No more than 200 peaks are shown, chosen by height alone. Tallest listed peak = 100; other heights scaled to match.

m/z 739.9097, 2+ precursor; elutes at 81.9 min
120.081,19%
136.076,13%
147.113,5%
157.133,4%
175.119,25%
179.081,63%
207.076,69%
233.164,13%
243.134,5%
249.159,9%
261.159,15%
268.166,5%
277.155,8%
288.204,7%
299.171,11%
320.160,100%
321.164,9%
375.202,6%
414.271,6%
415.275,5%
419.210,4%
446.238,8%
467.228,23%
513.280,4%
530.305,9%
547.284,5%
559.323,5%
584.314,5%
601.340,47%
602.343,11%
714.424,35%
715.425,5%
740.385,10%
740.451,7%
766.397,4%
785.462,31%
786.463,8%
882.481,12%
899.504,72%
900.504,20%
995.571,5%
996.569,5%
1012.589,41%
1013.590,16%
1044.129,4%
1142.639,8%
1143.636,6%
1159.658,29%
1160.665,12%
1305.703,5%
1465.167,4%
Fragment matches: 120.081 [immonium F], 136.076 [immonium Y], 175.119 [y1], 179.081 [a1], 207.076 [b1], 233.164 [internal LF-28], 261.159 [internal LF], 288.204 [y2], 299.171 [internal LNA], 320.160 [b2], 321.164 [b2 iso1], 375.202 [internal FLN], 446.238 [internal FLNA], 467.228 [b3], 513.280 [y4-17], 530.305 [y4], 584.314 [y5-17], 601.340 [y5], 602.343 [y5 iso1], 714.424 [y6], 715.425 [y6 iso1], 785.462 [y7], 786.463 [y7 iso1], 882.481 [y8-17], 899.504 [y8], 900.504 [y8 iso1], 995.571 [y9-17], 996.569 [y9-17 iso1], 1012.589 [y9], 1013.590 [y9 iso1], 1142.639 [y10-17], 1143.636 [y10-17 iso1], 1159.658 [y10], 1160.665 [y10 iso1]
First choice: (+43.01)-YLFLNAIANQLR
Certainty: very strong
Other candidates: none
Formula: C68H107N19O18
Precursor mass error: +0.5 ppm
Intensity explained: 89%
Bond coverage: 10 of 11
Protein: CCR4-NOT transcription complex subunit 1 (CNOT1, A5YKK6)
Residues: 2264-2275

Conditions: Sampled organism(s): Homo sapiens. The peptides come from proteins digested with trypsin. Dissociation method: HCD.